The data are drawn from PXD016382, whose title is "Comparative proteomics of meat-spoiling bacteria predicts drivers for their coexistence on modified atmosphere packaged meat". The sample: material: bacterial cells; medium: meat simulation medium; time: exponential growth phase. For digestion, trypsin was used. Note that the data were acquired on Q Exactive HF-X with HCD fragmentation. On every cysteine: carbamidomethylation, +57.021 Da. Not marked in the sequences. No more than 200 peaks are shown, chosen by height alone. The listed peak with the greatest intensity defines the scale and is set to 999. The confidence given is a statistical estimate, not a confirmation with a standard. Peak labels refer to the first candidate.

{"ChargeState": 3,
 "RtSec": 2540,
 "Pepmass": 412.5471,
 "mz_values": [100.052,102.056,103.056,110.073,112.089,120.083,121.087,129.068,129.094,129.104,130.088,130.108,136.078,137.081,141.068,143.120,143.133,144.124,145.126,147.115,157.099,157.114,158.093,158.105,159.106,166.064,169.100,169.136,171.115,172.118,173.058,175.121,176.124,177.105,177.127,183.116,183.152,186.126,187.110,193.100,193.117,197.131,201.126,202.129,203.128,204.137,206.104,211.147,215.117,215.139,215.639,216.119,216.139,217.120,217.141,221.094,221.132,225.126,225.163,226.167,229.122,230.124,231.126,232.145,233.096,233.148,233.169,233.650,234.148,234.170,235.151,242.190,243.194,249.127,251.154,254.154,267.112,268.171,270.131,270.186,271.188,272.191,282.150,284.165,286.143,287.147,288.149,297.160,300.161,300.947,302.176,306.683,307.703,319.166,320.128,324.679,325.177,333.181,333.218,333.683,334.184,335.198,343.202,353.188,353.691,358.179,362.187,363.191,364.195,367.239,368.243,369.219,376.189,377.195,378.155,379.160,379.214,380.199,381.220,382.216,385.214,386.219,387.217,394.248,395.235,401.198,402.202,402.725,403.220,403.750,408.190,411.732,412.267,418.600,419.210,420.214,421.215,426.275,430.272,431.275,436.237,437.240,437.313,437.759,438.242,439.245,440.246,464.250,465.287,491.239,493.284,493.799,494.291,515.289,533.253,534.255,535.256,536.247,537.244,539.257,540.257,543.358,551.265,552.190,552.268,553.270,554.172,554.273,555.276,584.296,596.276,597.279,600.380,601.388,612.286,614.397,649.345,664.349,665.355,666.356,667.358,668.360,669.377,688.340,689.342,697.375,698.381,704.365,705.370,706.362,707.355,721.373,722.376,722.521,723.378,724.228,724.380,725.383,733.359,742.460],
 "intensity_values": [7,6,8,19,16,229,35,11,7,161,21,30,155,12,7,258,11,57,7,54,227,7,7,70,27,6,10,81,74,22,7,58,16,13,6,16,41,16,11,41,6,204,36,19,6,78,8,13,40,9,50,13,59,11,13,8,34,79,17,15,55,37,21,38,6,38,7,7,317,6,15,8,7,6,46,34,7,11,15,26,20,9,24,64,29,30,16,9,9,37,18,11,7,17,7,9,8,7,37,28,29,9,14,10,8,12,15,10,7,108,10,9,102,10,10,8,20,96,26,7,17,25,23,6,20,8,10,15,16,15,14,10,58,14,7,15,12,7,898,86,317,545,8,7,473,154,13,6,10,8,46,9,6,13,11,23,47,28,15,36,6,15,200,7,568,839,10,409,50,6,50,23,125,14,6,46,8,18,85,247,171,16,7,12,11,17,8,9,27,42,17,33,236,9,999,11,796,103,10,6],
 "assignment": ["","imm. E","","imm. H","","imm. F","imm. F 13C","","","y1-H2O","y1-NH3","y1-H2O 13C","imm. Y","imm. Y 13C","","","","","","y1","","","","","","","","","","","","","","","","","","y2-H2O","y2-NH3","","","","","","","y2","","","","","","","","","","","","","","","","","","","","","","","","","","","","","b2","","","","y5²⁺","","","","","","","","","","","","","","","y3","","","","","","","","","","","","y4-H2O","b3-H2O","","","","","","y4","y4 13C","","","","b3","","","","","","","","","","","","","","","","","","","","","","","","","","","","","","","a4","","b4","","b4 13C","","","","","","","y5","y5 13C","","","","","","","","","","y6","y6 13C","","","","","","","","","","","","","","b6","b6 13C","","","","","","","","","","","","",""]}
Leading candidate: LHELFGYGDGK 90%
Modified residues: none; Monoisotopic mass: 1234.5982 Da; Precursor mass error: +17.2 ppm; Matched intensity: 11%; Bond coverage: 9 of 10; Protein's organism: Brochothrix thermosphacta